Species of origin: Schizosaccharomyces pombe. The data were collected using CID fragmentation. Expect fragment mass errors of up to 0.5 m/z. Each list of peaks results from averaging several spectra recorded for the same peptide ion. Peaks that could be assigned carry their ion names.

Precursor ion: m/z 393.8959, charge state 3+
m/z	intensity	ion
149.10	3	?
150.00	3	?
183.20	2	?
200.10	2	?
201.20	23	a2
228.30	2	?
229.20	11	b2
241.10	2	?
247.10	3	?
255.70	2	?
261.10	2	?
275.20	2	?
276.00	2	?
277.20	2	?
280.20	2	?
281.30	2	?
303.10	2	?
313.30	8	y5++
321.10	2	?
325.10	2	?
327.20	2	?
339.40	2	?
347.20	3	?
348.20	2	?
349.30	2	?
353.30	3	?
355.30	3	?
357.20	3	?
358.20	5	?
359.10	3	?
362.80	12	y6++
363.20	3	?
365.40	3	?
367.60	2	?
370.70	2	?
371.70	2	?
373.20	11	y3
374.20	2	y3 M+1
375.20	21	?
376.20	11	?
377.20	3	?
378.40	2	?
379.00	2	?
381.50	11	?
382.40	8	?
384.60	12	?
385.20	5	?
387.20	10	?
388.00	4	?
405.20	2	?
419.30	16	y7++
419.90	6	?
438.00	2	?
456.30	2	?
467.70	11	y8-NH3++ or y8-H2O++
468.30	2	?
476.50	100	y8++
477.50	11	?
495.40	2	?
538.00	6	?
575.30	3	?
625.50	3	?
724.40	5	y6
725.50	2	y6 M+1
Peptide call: DLNLVDHILK
Match confidence: near certain
Mods: none; Formula: C53H90N14O16; Share of listed intensity explained: 50%; Protein: Uncharacterized alpha-1,2-galactosyltransferase C1289.13c (SPBC1289.13c, O94622); Location: 193-202; Residues whose order the peaks leave open: D1-L2, D6-H7, I8-K10